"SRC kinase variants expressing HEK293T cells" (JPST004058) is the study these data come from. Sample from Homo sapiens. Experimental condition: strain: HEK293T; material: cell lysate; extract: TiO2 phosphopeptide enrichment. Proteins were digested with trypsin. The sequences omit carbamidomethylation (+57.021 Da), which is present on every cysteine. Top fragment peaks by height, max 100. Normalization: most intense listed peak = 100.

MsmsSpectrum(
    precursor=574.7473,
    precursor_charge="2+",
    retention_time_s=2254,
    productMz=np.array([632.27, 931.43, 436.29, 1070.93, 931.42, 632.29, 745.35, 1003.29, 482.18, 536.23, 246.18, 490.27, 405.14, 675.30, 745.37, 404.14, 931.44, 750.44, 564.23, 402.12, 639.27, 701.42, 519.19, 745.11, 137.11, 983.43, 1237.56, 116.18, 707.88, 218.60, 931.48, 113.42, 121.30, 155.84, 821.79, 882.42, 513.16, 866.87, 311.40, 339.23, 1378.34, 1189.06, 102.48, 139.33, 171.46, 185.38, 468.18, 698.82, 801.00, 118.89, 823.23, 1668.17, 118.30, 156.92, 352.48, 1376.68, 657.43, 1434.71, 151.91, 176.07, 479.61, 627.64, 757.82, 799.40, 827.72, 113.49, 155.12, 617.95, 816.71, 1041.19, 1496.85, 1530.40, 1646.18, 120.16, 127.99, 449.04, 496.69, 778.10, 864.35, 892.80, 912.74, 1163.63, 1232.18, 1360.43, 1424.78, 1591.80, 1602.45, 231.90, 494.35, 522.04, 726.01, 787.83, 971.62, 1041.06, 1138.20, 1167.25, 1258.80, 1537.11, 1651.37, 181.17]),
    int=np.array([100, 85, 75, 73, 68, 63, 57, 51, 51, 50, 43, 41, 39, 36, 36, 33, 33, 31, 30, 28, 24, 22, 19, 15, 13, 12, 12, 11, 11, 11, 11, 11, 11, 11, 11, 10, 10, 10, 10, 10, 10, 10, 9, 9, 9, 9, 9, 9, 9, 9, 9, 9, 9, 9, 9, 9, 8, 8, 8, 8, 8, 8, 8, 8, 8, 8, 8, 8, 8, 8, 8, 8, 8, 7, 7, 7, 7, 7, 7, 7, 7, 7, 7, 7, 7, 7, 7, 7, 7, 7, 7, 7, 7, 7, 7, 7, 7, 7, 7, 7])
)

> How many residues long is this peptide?
Its length is 8 residues.

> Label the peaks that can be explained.
632.27 -> y4, 931.43 -> y6, 745.35 -> y5, 404.14 -> b3, 519.19 -> y3

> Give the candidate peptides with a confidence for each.
GCWILY(+79.97)EK
Conf.: 0.95

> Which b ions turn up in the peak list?
b3.

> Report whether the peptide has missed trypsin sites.
None.